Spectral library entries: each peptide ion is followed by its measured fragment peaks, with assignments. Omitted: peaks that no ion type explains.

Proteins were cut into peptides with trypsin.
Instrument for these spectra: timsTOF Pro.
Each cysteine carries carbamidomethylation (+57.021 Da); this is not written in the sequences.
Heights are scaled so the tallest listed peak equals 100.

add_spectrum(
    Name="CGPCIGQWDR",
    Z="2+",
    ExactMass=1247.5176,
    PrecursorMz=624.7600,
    mz=np.array([315.11, 475.14, 476.22, 516.24, 544.74, 604.28, 615.76, 616.24, 661.30, 774.38, 934.40, 1031.46, 1088.49]),
    intensity=np.array([16, 16, 14, 36, 7, 14, 7, 8, 100, 39, 22, 13, 12]),
    ann=["b3", "b4", "y3", "y8^2", "y9^2", "y4", "parent-H2O^2", "parent-NH3^2", "y5", "y6", "y7", "y8", "y9"]
)
Certainty: 99%